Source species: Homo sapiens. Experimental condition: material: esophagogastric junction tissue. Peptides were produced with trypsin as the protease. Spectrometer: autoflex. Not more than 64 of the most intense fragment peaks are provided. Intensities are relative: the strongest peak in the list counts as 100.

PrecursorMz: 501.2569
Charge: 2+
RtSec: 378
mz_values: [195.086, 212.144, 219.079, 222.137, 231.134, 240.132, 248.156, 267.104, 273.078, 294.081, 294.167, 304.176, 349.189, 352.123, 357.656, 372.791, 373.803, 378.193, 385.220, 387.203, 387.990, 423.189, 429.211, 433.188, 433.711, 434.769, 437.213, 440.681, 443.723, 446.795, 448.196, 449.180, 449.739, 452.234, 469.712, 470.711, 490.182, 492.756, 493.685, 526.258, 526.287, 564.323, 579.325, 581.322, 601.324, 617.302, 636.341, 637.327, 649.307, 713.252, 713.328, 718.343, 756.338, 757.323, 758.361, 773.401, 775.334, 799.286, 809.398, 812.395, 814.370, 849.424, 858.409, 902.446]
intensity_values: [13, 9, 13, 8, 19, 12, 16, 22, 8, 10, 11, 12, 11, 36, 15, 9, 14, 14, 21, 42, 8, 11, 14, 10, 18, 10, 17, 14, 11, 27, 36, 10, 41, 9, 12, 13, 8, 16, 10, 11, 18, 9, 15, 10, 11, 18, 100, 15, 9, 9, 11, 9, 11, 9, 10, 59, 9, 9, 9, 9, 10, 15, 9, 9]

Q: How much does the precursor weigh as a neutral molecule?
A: With 1.00728 as the proton mass, (m/z − 1.00728) × 2 = 1000.499 Da.

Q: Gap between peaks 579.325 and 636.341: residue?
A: The residue matching the gap of 57.016 is glycine (G), residue mass 57.021.

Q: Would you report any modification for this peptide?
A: None to report.

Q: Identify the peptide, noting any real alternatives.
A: {"VEHGPPHTK": 0.99}

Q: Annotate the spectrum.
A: 231.134 -> y2-NH3 | 248.156 -> y2 | 385.220 -> y3 | 387.203 -> y7++ | 492.756 -> parent-NH3++ | 579.325 -> y5 | 617.302 -> b6 | 636.341 -> y6 | 773.401 -> y7 | 902.446 -> y8